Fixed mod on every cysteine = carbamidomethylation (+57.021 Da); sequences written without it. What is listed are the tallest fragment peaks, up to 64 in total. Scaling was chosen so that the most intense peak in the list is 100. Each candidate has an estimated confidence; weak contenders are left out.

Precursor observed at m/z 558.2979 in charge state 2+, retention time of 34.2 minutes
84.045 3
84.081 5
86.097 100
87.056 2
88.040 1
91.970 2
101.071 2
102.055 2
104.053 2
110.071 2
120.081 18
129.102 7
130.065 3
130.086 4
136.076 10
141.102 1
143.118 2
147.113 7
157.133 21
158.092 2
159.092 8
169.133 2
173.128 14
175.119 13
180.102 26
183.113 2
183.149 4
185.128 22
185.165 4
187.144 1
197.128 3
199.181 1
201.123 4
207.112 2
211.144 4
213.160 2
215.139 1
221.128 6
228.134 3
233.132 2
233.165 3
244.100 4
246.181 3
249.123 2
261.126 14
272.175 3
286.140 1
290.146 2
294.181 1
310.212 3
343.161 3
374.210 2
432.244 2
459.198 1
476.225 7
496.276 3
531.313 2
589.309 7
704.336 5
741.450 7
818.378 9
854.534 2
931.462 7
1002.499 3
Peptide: IALNDLWDR, probability 0.99
Mass error: +3.7 ppm
Backbone bonds with an ion: 8 of 8
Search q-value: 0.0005
Residues the ladder does not order: none
Fragment matches: Imm-L/I = 86.097 | Imm-N = 87.056 | Imm-D = 88.040 | a2 = 157.133 | y1-NH3 = 158.092 | Imm-W = 159.092 | y1 = 175.119 | b2 = 185.128 | LN internal = 228.134 | y2 = 290.146 | LND internal = 343.161 | y3-NH3 = 459.198 | y3 = 476.225 | y4 = 589.309 | y5 = 704.336 | y6 = 818.378 | y7 = 931.462 | y8 = 1002.499

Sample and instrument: Proteins were cut into peptides with trypsin. Instrument: Q Exactive, HCD.